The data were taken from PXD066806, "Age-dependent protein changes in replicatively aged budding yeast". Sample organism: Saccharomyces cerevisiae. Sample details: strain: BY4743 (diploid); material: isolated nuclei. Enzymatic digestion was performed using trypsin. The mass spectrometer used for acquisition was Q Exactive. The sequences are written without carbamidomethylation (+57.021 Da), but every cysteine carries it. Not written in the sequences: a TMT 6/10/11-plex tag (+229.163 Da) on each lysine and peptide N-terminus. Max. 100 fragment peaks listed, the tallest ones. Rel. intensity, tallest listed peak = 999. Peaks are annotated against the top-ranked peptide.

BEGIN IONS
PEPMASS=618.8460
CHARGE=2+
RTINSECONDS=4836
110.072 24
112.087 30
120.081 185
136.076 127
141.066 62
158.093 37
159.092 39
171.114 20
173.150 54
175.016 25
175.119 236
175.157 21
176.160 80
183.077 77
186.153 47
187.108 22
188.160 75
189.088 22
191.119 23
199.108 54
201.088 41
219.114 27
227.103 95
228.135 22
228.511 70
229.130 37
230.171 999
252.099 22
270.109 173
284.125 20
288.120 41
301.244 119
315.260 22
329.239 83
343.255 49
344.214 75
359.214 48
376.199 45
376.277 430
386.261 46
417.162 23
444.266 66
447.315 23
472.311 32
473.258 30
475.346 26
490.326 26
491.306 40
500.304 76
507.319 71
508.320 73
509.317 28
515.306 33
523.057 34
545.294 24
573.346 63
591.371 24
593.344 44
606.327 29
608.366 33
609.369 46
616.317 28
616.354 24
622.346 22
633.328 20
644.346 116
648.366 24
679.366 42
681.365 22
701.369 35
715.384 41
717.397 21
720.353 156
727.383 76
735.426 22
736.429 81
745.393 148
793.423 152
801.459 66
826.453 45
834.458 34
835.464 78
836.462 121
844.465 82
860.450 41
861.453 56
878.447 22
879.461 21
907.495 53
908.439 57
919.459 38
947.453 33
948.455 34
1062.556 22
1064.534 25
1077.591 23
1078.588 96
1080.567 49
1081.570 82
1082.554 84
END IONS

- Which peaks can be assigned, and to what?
  175.12 is y1 | 593.34 is y5 | 793.42 is y7 | 908.44 is y8 | 329.24 is b1 | 444.27 is b2 | 515.31 is b3 | 644.35 is b4 | 745.39 is b5 | 844.47 is b6 | 1062.56 is b8 | 158.09 is y1-NH3 | 229.13 is y2-NH3 | 376.20 is y3-NH3 | 727.38 is b5-H2O | 826.45 is b6-H2O | 301.24 is a1 | 616.35 is a4 | 717.40 is a5 | 417.16 is int. DAET | 112.09 is imm. R-NH3 | 120.08 is imm. F | 230.17 is whole tag

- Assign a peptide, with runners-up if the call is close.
  1. VDAETVFAR: 99%

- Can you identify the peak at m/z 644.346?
  Ion b4 is the peak at m/z 644.346: the first 4 residues (VDAE), charge 1+.

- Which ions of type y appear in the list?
  y1, y5, y7 and y8.

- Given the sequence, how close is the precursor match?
  Against the calculated m/z of 618.8429, the error is +5.0 ppm.

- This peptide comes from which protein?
  rRNA 2'-O-methyltransferase fibrillarin (NOP1, P15646), residues 280 to 288.